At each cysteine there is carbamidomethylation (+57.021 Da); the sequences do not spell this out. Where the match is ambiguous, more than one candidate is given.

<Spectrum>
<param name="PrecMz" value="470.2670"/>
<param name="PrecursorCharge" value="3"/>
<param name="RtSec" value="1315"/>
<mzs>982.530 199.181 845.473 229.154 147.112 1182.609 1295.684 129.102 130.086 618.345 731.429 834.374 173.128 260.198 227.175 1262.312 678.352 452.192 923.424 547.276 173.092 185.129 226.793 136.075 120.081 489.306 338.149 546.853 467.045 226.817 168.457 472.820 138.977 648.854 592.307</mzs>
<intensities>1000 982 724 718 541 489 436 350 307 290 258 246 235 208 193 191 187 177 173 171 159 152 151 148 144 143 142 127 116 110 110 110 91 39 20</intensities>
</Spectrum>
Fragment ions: y1 at 147.112 | y2 at 260.198 | y5 at 489.306 | y6 at 618.345 | y7 at 731.429 | y8 at 845.473 | y9 at 982.530 | y11 at 1182.609 | y12 at 1295.684 | b2 at 227.175 | b6 at 678.352 | y1-H2O at 129.102 | y1-NH3 at 130.086 | a2 at 199.181 | LA internal at 185.129
ID: LLAEHNLEASAIK (0.99)
Elemental formula: C62H105N17O20
Calculated monoisotopic mass: 1407.7722 Da
Bonds covered: 9 of 12
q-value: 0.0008

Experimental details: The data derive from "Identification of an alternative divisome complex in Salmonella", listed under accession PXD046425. The sample was prepared from Salmonella enterica subsp. enterica serovar Typhimurium str. SL1344. Experimental condition: strain: SL1344; material: membrane protein pull-down; genotype: deletion of PBP3SAL; medium: LB pH 4.6; time: mid-exponential phase; extract: NP-40 solubilised membrane proteins. For digestion, trypsin was used. For these measurements the instrument was Orbitrap Exploris 240.